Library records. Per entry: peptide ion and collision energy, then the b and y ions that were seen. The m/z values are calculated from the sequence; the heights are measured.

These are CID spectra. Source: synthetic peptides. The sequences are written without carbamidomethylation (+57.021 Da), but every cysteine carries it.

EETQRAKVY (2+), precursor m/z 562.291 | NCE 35
182.081|0.04[y(1)+]  240.644|0.03[y(4)++]  259.092|0.02[b(2)+]  281.150|0.13[y(2)+]  409.245|0.02[y(3)+]  422.220|0.04[b(7)++]  433.248|0.12[y(7)++]  471.754|1.00[b(8)++]  480.282|0.06[y(4)+]  497.769|0.05[y(8)++]
636.383|0.04[y(5)+]  644.300|0.03[b(5)+]  715.337|0.06[b(6)+]  764.441|0.03[y(6)+]  843.432|0.25[b(7)+]  865.489|0.06[y(7)+]  942.500|0.01[b(8)+]

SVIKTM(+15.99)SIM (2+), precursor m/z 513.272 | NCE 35
150.058|0.14[y(1)+]  187.108|0.34[b(2)+]  214.647|0.04[b(4)++]  263.142|0.12[y(2)+]  265.171|0.04[b(5)++]  300.192|0.12[b(3)+]  338.689|0.03[b(6)++]  350.174|0.05[y(3)+]  382.205|0.20[b(7)++]  420.222|0.26[y(7)++]
428.287|0.08[b(4)+]  438.747|0.65[b(8)++]  469.756|0.19[y(8)++]  497.210|0.20[y(4)+]  529.334|0.05[b(5)+]  598.258|0.12[y(5)+]  676.370|0.15[b(6)+]  726.352|0.35[y(6)+]  763.402|0.38[b(7)+]  839.437|1.00[y(7)+]
876.486|0.84[b(8)+]

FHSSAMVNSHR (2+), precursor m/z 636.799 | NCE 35
285.135|0.50[b(2)+]  372.167|0.06[b(3)+]  399.210|0.06[y(3)+]  494.735|0.06[y(9)++]  513.253|0.15[y(4)+]  530.236|0.09[b(5)+]  549.743|0.03[b(10)++]  563.265|0.24[y(10)++]  612.321|0.29[y(5)+]  661.276|0.03[b(6)+]
743.362|0.21[y(6)+]  760.345|0.09[b(7)+]  814.399|0.12[y(7)+]  874.388|0.06[b(8)+]  901.431|0.29[y(8)+]  988.463|1.00[y(9)+]  1098.479|0.06[b(10)+]

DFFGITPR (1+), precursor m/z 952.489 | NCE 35
467.193|0.03[b(4)+]  543.325|0.02[y(5)+]  580.277|0.02[b(5)+]  681.324|0.03[b(6)+]  690.393|0.03[y(6)+]  837.462|1.00[y(7)+]

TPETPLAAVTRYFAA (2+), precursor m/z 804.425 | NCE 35
308.160|0.02[y(3)+]  328.150|0.12[b(3)+]  429.198|0.21[b(4)+]  471.224|0.03[y(4)+]  569.317|0.07[b(11)++]  590.330|0.06[y(11)++]  627.325|0.10[y(5)+]  639.335|0.07[b(6)+]  640.854|0.05[y(12)++]  650.848|0.10[b(12)++]
705.375|0.02[y(13)++]  710.372|0.25[b(7)+]  724.383|0.62[b(13)++]  728.373|0.25[y(6)+]  753.901|0.09[y(14)++]  759.901|0.53[b(14)++]  781.409|0.16[b(8)+]  827.441|0.24[y(7)+]  880.477|0.10[b(9)+]  898.478|0.32[y(8)+]
969.515|0.20[y(9)+]  981.525|0.05[b(10)+]  1082.599|0.04[y(10)+]  1137.626|0.14[b(11)+]  1179.652|1.00[y(11)+]  1280.700|0.11[y(12)+]  1300.690|0.09[b(12)+]  1409.742|0.05[y(13)+]  1447.758|0.03[b(13)+]

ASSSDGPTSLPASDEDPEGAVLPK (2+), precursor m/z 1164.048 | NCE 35
357.250|0.02[y(3)+]  456.318|0.01[y(4)+]  527.355|0.01[y(5)+]  584.377|0.02[y(6)+]  790.321|0.02[b(9)+]  810.472|0.19[y(8)+]  903.405|0.14[b(10)+]  911.957|0.04[y(18)++]  925.499|0.03[y(9)+]  940.468|0.14[y(19)++]
1041.497|0.02[y(21)++]  1054.542|0.04[y(10)+]  1071.495|0.03[b(12)+]  1085.013|0.01[y(22)++]  1256.600|0.07[y(12)+]  1273.554|0.01[b(14)+]  1327.638|0.02[y(13)+]  1402.597|0.01[b(15)+]  1424.690|1.00[y(14)+]  1517.624|0.06[b(16)+]
1537.774|0.10[y(15)+]  1624.807|0.04[y(16)+]  1970.846|0.03[b(21)+]

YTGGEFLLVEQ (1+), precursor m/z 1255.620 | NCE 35
488.271|0.03[y(4)+]  508.204|0.06[b(5)+]  601.356|0.05[y(5)+]  655.272|0.01[b(6)+]  748.424|0.08[y(6)+]  768.356|0.17[b(7)+]  877.467|0.14[y(7)+]  881.440|0.44[b(8)+]  934.488|0.04[y(8)+]  980.509|1.00[b(9)+]
991.509|0.02[y(9)+]  1092.557|0.03[y(10)+]  1109.551|0.87[b(10)+]

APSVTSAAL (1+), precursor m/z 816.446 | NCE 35
256.129|0.01[b(3)+]  355.198|0.03[b(4)+]  361.208|0.01[y(4)+]  456.245|0.16[b(5)+]  462.256|0.11[y(5)+]  543.277|0.18[b(6)+]  561.324|0.11[y(6)+]  614.314|0.65[b(7)+]  648.356|0.02[y(7)+]  685.352|1.00[b(8)+]
745.409|0.03[y(8)+]

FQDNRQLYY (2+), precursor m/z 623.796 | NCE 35
182.081|0.03[y(1)+]  276.134|0.14[b(2)+]  345.145|0.54[y(2)+]  391.161|0.05[b(3)+]  395.186|0.03[b(6)++]  451.728|0.18[b(7)++]  458.229|0.03[y(3)+]  505.204|0.01[b(4)+]  533.259|1.00[b(8)++]  550.262|0.03[y(8)++]
586.287|0.03[y(4)+]  661.305|0.10[b(5)+]  742.388|0.03[y(5)+]  789.364|0.12[b(6)+]  856.431|0.06[y(6)+]  902.448|0.90[b(7)+]  971.458|0.27[y(7)+]  1065.511|0.17[b(8)+]